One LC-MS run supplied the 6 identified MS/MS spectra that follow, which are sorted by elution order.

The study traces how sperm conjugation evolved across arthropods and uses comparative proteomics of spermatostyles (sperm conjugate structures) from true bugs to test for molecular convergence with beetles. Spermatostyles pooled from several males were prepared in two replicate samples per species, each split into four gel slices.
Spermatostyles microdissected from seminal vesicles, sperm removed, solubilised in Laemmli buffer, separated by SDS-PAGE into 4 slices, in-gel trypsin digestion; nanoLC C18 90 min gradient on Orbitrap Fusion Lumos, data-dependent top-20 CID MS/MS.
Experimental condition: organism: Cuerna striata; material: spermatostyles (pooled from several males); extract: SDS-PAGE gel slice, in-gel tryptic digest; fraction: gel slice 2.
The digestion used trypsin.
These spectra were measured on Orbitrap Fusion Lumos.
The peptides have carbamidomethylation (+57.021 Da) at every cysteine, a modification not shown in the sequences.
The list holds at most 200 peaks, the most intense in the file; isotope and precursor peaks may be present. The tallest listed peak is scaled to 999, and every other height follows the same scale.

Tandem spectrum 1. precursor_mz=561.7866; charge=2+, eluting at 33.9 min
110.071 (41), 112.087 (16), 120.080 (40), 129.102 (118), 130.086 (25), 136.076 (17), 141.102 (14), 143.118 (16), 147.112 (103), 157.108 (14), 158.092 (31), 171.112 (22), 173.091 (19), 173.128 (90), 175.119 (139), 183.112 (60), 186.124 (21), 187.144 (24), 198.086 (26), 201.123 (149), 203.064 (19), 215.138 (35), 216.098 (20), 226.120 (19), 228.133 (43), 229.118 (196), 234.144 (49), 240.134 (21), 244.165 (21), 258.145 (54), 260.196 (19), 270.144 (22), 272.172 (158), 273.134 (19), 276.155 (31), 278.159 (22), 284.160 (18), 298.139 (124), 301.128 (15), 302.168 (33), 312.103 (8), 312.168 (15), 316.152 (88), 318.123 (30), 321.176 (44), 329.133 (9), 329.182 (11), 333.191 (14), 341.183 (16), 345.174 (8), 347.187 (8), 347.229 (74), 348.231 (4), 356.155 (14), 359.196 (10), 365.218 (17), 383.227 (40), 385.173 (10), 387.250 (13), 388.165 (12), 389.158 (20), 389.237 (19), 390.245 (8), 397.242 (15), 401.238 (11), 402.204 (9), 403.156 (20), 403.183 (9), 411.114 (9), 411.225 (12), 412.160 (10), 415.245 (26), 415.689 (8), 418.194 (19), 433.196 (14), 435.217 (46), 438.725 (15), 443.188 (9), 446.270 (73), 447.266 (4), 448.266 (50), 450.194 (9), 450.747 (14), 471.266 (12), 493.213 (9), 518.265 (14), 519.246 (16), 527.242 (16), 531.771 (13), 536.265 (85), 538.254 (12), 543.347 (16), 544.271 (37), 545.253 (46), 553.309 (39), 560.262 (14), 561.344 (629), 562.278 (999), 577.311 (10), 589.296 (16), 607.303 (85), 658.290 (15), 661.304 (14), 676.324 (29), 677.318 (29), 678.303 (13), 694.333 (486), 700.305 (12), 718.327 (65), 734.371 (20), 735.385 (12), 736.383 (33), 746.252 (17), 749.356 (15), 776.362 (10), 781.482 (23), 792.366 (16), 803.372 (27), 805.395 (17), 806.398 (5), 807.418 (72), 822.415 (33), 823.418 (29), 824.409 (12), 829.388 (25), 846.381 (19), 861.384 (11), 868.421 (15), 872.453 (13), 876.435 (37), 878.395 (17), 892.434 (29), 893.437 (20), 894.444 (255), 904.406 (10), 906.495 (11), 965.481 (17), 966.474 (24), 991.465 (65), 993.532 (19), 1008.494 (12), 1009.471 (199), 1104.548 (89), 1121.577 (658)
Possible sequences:
1) IDSISATNSSK (99%)
Annotated peaks: 147.112 y1, 234.144 y2, 321.176 y3, 435.217 y4, 536.265 y5, 607.303 y6, 694.333 y7, 807.418 y8, 894.444 y9, 1009.471 y10, 229.118 b2, 316.152 b3, 129.102 y1-H2O, 130.086 y1-NH3, 418.194 y4-NH3, 589.296 y6-H2O, 676.324 y7-H2O, 876.435 y9-H2O, 438.725 y9-H2O(2+), 991.465 y10-H2O, 298.139 b3-H2O, 411.225 b4-H2O, 201.123 a2, 173.091 int AT, 198.086 int TN-H2O, 203.064 int DS, 216.098 int TN, 403.183 int DSIS

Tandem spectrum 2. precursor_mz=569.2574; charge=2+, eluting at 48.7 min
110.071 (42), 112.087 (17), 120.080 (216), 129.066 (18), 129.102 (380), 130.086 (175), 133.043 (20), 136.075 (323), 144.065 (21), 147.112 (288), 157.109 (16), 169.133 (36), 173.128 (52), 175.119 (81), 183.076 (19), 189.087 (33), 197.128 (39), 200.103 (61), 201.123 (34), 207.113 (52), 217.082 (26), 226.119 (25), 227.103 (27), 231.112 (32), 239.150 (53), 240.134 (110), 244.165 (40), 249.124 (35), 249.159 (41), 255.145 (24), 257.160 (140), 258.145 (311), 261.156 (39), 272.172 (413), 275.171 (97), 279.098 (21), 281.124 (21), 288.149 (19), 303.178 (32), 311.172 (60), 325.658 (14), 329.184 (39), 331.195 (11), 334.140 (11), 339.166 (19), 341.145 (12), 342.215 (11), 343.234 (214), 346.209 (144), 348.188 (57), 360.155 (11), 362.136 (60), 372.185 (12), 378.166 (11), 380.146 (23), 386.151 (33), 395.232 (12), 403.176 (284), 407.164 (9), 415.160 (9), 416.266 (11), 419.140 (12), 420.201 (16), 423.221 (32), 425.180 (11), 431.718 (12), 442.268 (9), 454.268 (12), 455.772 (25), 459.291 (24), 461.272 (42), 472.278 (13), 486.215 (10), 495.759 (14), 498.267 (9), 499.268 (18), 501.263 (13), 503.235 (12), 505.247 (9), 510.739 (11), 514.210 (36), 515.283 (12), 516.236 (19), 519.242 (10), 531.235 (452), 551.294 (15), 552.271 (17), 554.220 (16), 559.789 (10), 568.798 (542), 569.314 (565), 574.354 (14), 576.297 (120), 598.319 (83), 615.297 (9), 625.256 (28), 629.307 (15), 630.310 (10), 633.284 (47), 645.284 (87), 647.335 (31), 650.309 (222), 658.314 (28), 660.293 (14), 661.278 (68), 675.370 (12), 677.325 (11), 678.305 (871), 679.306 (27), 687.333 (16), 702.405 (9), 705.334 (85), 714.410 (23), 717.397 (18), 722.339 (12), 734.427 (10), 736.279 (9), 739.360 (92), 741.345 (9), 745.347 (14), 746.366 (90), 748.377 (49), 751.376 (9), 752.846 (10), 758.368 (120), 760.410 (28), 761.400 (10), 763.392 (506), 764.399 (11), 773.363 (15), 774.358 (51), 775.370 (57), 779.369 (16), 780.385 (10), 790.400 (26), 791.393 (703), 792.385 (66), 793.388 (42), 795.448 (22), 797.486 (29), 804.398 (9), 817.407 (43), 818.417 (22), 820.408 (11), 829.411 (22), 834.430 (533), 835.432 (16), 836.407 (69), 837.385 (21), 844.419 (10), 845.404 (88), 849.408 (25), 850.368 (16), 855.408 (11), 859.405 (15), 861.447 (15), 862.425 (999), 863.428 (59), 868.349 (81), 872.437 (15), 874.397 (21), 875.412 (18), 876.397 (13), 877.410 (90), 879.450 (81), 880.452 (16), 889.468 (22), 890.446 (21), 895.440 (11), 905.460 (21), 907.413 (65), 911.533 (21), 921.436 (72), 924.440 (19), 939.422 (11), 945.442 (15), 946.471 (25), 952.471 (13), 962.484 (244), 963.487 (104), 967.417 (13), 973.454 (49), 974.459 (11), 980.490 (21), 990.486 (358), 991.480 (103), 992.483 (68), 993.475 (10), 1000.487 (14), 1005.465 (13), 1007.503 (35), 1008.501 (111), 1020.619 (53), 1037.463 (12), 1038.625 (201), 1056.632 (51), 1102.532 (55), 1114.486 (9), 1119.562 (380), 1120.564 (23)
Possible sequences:
1) DTYIEEDPR (90%)
Annotated peaks: 175.119 y1, 272.172 y2, 516.236 y4, 645.284 y5, 758.368 y6, 921.436 y7, 217.082 b2, 380.146 b3, 157.109 y1-H2O, 255.145 y2-NH3, 741.345 y6-NH3, 503.235 y8-NH3(2+), 362.136 b3-H2O, 189.087 a2, 112.087 R-NH3 immonium, 136.075 Y immonium
Probably co-isolated: RMDQFLAQK [z=2] - 147.112 y1, 275.171 y2, 288.149 b2, 346.209 y3, 403.176 b3, 459.291 y4, 531.235 b4, 678.305 b5, 862.425 b7, 980.490 y8, 990.486 b8

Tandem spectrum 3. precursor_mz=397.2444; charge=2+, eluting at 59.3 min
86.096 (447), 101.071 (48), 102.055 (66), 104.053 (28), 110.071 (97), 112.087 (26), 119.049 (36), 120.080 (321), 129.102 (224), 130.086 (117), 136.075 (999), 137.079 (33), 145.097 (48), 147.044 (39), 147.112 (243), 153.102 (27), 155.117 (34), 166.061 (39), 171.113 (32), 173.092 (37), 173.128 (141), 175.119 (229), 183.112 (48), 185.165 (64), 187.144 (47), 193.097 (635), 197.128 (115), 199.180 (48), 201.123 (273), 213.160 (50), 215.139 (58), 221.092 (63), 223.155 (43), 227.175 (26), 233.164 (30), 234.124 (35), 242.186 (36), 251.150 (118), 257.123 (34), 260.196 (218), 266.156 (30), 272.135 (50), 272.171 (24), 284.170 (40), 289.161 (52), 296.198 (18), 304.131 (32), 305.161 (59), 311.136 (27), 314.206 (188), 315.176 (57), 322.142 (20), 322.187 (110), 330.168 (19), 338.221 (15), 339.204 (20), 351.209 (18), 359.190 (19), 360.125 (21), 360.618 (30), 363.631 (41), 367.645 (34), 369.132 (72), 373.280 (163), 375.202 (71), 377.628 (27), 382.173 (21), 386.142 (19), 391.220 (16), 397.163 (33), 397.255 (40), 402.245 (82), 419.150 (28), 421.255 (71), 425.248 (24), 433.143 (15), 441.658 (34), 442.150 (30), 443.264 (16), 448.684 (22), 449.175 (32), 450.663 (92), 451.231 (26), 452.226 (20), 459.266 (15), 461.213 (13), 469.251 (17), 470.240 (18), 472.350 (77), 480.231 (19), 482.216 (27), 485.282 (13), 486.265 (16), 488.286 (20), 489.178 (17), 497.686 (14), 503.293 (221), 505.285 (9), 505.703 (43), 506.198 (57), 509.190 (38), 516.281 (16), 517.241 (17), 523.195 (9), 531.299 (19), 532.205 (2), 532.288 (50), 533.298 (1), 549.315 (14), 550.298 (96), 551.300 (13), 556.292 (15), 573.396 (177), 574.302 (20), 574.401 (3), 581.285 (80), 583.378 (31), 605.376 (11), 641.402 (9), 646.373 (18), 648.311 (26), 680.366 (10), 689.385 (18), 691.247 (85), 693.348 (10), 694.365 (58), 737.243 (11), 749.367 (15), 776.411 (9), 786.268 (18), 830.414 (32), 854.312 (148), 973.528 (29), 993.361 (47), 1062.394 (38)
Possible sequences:
1) GYTVLLK (98%)
Annotated peaks: 147.112 y1, 260.196 y2, 373.280 y3, 472.350 y4, 573.396 y5, 221.092 b2, 322.142 b3, 129.102 y1-H2O, 130.086 y1-NH3, 242.186 y2-H2O, 304.131 b3-H2O, 516.281 b5-H2O, 193.097 a2, 296.198 int TVL-H2O, 314.206 int TVL, 86.096 L/I immonium, 136.075 Y immonium, 137.079 Y immonium iso1, 574.401 y5 iso1

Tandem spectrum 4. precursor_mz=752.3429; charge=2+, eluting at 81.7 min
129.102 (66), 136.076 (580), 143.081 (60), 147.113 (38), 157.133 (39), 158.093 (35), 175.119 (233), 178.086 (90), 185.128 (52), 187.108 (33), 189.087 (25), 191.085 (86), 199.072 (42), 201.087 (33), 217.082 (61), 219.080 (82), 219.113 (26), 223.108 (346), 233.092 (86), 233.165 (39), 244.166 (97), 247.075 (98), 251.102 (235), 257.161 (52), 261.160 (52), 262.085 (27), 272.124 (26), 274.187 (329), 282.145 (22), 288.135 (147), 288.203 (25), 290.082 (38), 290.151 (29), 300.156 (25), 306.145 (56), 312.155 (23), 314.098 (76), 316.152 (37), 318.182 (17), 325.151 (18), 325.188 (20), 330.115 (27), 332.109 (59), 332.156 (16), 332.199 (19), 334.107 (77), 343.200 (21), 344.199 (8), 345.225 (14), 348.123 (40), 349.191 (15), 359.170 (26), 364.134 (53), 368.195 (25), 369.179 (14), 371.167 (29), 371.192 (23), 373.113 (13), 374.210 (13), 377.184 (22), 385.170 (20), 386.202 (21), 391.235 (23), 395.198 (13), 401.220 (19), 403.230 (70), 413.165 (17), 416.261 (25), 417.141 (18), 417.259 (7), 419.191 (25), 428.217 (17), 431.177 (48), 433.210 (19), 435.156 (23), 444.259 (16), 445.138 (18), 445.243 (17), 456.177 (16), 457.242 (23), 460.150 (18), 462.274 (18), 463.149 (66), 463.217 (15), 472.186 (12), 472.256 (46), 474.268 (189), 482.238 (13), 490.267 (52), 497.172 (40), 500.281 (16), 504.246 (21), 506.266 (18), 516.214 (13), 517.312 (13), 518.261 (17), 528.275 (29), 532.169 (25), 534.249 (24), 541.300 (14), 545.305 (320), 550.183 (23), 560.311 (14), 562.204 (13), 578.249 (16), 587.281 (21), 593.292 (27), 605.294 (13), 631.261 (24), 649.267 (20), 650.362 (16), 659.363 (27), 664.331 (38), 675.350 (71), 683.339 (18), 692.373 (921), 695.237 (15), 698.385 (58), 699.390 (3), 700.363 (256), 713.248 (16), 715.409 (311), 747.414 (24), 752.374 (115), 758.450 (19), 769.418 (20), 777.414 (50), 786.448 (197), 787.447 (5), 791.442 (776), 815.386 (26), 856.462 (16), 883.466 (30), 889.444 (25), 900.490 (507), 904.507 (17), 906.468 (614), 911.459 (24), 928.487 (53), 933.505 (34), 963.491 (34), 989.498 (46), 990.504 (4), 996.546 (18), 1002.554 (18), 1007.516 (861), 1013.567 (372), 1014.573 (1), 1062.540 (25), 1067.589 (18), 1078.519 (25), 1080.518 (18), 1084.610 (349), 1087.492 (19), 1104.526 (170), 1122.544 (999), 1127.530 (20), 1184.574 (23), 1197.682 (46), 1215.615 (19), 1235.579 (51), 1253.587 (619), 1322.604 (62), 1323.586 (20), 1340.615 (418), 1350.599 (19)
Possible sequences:
1) YSMDTDVFAAEVR (99%)
Annotated peaks: 175.119 y1, 274.187 y2, 403.230 y3, 474.268 y4, 545.305 y5, 692.373 y6, 791.442 y7, 906.468 y8, 1007.516 y9, 1122.544 y10, 1253.587 y11, 1340.615 y12, 251.102 b2, 497.172 b4, 713.248 b6, 158.093 y1-NH3, 257.161 y2-NH3, 386.202 y3-NH3, 457.242 y4-NH3, 528.275 y5-NH3, 675.350 y6-NH3, 889.444 y8-NH3, 989.498 y9-H2O, 1104.526 y10-H2O, 1235.579 y11-H2O, 1322.604 y12-H2O, 1323.586 y12-NH3, 233.092 b2-H2O, 364.134 b3-H2O, 695.237 b6-H2O, 223.108 a2, 143.081 int AA, 189.087 int DT-CO, 191.085 int SM-CO, 199.072 int DT-H2O, 201.087 int AE, 217.082 int DT, 219.080 int SM, 219.113 int FA, 247.075 int MD, 272.124 int AAE, 282.145 int AEV-H2O, 290.151 int FAA, 300.156 int AEV, 314.098 int DTD-H2O, 316.152 int TDV, 318.182 int VFA, 330.115 int MDT-H2O, 332.109 int DTD, 334.107 int SMD, 348.123 int MDT, 371.192 int AAEV, 419.191 int FAAE, 431.177 int DTDV, 433.210 int DVFA, 435.156 int SMDT, 463.149 int MDTD, 463.217 int TDVF, 136.076 Y immonium, 990.504 y9-H2O iso1
Probably co-isolated: GTFLAINAPTTQLR [z=2] - 288.203 y2, 306.145 b3, 416.261 y3, 490.267 b5, 517.312 y4, 715.409 y6, 786.448 y7, 900.490 y8, 1013.567 y9, 1084.610 y10

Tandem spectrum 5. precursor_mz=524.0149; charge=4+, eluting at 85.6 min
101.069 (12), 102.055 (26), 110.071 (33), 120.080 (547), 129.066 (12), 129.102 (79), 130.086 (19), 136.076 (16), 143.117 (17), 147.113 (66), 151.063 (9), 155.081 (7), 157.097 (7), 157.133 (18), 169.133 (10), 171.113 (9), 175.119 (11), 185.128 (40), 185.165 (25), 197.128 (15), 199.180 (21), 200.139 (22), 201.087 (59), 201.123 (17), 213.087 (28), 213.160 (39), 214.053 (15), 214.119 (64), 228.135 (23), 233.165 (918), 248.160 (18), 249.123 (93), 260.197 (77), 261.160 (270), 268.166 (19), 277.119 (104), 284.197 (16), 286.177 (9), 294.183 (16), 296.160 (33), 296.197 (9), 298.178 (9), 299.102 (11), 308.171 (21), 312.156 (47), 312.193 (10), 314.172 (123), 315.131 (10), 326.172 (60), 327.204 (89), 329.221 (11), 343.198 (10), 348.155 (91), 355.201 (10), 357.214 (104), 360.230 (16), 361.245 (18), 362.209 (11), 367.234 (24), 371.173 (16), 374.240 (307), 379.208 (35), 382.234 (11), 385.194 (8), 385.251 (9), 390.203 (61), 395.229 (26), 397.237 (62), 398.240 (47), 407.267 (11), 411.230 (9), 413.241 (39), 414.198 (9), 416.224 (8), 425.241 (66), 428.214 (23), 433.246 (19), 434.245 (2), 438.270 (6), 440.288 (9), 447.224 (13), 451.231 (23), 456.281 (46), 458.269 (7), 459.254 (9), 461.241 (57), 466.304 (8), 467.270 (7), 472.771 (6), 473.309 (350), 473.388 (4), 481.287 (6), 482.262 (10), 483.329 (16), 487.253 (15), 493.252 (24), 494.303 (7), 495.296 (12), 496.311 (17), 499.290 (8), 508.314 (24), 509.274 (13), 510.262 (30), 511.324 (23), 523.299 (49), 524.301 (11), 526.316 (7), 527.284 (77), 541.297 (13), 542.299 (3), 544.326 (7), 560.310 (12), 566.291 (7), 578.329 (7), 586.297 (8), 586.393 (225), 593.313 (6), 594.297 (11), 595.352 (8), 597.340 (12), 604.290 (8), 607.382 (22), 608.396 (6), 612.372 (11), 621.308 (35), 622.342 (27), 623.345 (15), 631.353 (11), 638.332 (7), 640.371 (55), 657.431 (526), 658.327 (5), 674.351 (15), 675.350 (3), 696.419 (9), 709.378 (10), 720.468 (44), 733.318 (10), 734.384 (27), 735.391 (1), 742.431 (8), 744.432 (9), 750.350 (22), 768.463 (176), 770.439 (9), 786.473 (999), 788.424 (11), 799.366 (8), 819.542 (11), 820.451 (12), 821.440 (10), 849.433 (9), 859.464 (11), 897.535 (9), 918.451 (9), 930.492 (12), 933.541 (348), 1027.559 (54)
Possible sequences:
1) TM(ox)GAGELFDKPADLSHLFK (90%)
Annotated peaks: 147.113 y1, 294.183 y2, 407.267 y3, 544.326 y4, 631.353 y5, 744.432 y6, 859.464 y7, 930.492 y8, 1027.559 y9, 578.329 y10(2+), 709.378 y12(2+), 129.102 y1-H2O, 130.086 y1-NH3, 526.316 y4-H2O, 821.440 y14-H2O(2+), 102.055 E immonium, 110.071 H immonium, 120.080 F immonium
Probably co-isolated: LFEAIVNLK [z=2] - 260.197 y2, 261.160 b2, 374.240 y3, 390.203 b3, 461.241 b4, 473.309 y4, 586.393 y5, 657.431 y6, 786.473 y7, 933.541 y8

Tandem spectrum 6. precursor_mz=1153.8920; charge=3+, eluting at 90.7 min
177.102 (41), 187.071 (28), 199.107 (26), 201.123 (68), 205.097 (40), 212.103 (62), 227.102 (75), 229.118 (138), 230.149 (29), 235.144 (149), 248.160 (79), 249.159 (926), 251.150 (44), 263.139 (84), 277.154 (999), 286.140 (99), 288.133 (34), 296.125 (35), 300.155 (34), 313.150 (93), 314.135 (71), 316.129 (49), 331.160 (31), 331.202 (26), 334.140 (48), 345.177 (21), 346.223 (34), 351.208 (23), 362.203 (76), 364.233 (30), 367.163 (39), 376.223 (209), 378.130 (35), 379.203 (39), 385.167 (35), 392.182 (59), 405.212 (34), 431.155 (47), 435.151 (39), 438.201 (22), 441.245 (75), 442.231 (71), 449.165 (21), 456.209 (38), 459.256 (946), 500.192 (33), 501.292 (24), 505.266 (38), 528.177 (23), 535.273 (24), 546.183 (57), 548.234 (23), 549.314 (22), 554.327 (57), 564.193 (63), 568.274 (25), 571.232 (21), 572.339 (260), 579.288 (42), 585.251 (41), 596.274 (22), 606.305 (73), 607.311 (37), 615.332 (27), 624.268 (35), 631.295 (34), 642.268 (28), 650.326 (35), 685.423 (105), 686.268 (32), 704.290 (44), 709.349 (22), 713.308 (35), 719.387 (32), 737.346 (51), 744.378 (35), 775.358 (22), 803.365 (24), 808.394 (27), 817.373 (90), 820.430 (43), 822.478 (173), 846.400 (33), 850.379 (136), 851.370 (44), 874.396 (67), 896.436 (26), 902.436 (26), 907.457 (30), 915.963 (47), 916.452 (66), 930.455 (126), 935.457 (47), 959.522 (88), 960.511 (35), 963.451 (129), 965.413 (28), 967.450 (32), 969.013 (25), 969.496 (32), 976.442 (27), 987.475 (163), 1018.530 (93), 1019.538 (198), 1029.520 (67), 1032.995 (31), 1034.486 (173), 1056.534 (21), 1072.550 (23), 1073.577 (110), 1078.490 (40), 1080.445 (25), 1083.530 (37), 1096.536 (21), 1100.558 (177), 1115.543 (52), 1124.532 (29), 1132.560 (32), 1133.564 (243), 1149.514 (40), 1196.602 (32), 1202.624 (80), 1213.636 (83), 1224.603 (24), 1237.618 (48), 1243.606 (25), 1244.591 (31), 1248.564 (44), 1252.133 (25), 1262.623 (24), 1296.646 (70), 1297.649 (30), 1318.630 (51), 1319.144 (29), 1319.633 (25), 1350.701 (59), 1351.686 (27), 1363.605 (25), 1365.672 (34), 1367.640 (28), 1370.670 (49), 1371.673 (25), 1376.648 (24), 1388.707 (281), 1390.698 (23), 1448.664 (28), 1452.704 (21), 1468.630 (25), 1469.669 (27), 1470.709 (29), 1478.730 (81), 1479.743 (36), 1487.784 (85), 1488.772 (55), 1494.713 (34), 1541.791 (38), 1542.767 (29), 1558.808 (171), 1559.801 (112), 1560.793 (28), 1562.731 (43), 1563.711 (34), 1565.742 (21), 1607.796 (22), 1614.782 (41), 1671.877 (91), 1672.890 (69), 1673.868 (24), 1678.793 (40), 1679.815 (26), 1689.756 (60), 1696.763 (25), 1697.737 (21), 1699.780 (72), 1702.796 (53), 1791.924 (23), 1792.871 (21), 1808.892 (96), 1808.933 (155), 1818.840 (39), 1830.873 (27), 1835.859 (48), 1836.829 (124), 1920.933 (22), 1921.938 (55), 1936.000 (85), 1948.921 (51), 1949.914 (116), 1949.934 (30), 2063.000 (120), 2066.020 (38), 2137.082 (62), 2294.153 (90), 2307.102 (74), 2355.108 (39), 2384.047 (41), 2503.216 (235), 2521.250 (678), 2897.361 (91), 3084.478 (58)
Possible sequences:
1) IYVEGFDDPESAAEGAHLAVWENHHLLPNTK (99%)
Annotated peaks: 248.160 y2, 362.203 y3, 459.256 y4, 572.339 y5, 685.423 y6, 822.478 y7, 1073.577 y9, 1202.624 y10, 1388.707 y11, 1487.784 y12, 1558.808 y13, 1671.877 y14, 1808.933 y15, 969.013 y17(2+), 2137.082 y19, 2521.250 y23, 1318.630 y24(2+), 3084.478 y28, 277.154 b2, 376.223 b3, 505.266 b4, 709.349 b6, 230.149 y2-H2O, 345.177 y3-NH3, 441.245 y4-H2O, 442.231 y4-NH3, 554.327 y5-H2O, 1541.791 y13-NH3, 1791.924 y15-NH3, 2503.216 y23-H2O, 1252.133 y23-H2O(2+), 1367.640 y25-NH3(2+), 1469.669 y27-NH3(2+), 249.159 a2, 177.102 int GF-CO, 187.071 int EG, 199.107 int PE-CO, 201.123 int VE-CO, 205.097 int GF, 212.103 int PN, 227.102 int PE, 229.118 int VE, 235.144 int YV-CO, 251.150 int HL, 263.139 int YV, 286.140 int VEG, 288.133 int WE-CO, 296.125 int PES-H2O, 313.150 int PNT, 314.135 int PES, 316.129 int WE, 334.140 int EGF, 364.233 int HLL, 378.130 int FDD, 392.182 int YVE, 435.151 int GFDD, 449.165 int EGFD, 456.209 int PESAA, 501.292 int HHLL, 585.251 int PESAAE, 1319.144 y24(2+) iso1, 1559.801 y13 iso1, 1560.793 y13 iso2, 1672.890 y14 iso1